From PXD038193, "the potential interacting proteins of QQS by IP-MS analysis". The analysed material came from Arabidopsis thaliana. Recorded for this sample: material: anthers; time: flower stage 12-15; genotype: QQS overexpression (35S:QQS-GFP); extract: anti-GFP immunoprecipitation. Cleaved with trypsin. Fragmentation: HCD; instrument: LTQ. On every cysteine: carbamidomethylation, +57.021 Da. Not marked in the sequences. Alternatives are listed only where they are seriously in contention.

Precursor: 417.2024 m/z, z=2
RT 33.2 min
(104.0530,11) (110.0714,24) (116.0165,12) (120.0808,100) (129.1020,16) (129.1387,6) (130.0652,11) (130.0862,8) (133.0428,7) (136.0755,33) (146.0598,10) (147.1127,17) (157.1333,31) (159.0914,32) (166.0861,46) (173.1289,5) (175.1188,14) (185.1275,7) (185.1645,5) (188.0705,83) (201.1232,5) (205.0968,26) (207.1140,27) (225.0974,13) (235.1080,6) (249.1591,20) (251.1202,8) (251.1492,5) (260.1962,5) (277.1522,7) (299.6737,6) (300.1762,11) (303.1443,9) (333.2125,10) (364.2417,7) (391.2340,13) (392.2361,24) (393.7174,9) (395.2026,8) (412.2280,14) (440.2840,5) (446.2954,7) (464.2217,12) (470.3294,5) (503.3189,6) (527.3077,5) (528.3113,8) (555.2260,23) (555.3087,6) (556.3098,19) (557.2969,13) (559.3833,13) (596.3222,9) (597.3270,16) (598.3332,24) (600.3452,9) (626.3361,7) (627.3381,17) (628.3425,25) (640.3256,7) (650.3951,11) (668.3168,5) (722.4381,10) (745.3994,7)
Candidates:
1. HSIGCLF (weak)
Precursor neutral mass: 832.390 Da
Annotation:
m/z 120.08: imm(F)
m/z 166.09: y1
m/z 110.07: imm(H)
m/z 225.10: b2
m/z 395.20: b4
m/z 133.04: imm(C(cam))
m/z 640.33: a6
m/z 668.32: b6